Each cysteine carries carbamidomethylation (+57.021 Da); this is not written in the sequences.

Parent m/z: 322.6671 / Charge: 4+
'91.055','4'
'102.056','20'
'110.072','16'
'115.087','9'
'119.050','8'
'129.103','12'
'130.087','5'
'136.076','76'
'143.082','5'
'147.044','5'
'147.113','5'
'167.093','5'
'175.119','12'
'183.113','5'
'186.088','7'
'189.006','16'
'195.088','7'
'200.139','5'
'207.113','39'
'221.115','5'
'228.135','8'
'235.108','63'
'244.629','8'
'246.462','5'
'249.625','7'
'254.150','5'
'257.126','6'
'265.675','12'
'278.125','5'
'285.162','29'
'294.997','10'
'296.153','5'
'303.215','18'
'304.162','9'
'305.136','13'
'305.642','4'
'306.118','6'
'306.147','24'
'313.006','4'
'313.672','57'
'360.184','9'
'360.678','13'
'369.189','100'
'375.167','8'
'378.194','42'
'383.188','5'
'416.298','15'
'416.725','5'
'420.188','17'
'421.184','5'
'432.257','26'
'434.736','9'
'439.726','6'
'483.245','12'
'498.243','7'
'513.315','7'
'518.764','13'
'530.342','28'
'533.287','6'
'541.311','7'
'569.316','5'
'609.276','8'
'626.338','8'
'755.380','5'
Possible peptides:
1. YAANIEGHERK 99%
Modifications: none | Elemental formula: C55H86N18O18 | Share of listed intensity explained: 70% | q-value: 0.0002 | Organism: Saccharomyces cerevisiae | Order not shown by the fragments: Y1-A2
Annotation:
mz,ion
102.056,E immonium
110.072,H immonium
115.087,int AA-CO
129.103,y1-H2O
130.087,y1-NH3
136.076,Y immonium
143.082,int AA
147.113,y1
167.093,int GH-CO
186.088,int AN
195.088,int GH
200.139,int NI-CO
207.113,a2
228.135,int NI
235.108,b2
257.126,int AAN
285.162,y4++
303.215,y2
306.147,b3
313.672,y5++
369.189,y6-H2O++
378.194,y6++
420.188,b4
432.257,y3
434.736,y7++
483.245,y8-NH3++
518.764,y9-NH3++
569.316,y4
626.338,y5
755.380,y6

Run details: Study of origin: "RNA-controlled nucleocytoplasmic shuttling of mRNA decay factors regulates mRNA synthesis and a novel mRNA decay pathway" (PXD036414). Sample organism: Saccharomyces cerevisiae. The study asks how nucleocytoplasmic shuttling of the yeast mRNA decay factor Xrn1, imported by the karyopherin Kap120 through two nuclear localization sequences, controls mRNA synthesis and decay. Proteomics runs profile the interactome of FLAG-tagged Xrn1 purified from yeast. The sample: treatment: anti-FLAG pull-down (bait Xrn1-FLAG); extract: SDS-PAGE in-gel tryptic digest. Digestion protease: trypsin. Fragmentation: HCD; instrument: Q Exactive.